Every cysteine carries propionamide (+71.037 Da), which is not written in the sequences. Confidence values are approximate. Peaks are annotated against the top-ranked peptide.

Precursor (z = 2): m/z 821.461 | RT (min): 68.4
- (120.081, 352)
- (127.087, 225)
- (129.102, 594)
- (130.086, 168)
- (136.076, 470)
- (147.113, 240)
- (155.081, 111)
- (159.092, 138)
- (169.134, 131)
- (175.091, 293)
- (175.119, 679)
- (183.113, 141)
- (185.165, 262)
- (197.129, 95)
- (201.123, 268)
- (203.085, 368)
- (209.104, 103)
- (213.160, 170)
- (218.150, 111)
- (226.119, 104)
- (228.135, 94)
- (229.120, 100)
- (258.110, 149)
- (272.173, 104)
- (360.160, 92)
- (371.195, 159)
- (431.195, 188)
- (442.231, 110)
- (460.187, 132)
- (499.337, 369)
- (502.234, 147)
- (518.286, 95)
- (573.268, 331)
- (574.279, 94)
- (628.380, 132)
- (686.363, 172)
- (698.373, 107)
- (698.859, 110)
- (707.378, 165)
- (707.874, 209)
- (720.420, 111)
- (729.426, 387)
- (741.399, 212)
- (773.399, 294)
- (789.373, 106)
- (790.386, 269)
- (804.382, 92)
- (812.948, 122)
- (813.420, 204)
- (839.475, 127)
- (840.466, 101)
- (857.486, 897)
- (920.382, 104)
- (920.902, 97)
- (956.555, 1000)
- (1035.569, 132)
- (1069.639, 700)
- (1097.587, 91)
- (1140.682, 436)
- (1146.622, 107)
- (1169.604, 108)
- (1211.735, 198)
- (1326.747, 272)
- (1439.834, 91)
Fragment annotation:
- 175.119: y1+
- 499.337: y4+
- 628.380: y5+
- 729.426: y6+
- 857.486: y7+
- 956.555: y8+
- 1069.639: y9+
- 1140.682: y10+
- 1211.735: y11+
- 1326.747: y12+
- 1439.834: y13+
- 720.420: y13++
- 203.085: b2+
- 431.195: b4+
- 502.234: b5+
- 573.268: b6+
- 686.363: b7+
- 839.475: y7-H2O+
- 840.466: y7-NH3+
- 175.091: a2+
- 812.948: p-NH3++
- 169.134: internal PV-CO
- 185.165: internal LV-CO
- 197.129: internal PV
- 201.123: internal LD-CO
- 213.160: internal LV
- 228.135: internal VQ
- 229.120: internal LD
- 258.110: internal DAA
- 360.160: internal MLD
- 371.195: internal LDAA
Candidates:
#1 AMLDAALVQTEPVKR | 99%
Modified residues: none
Monoisotopic mass: 1640.8920 Da
Intensity explained: 60%
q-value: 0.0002
Protein match: Pleckstrin homology domain-containing family A member 5 (PLEKHA5, Q9HAU0)
Location: 262-276
Organism: Homo sapiens
Observed mass: 1640.907 Da
Residues whose order the peaks leave open: A1-M2, P12-K14

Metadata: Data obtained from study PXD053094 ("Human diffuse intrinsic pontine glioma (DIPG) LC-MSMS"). The sample under study is from Homo sapiens. The proteins underwent trypsin digestion. The instrument in this experiment was Q Exactive HF; ions were fragmented by HCD.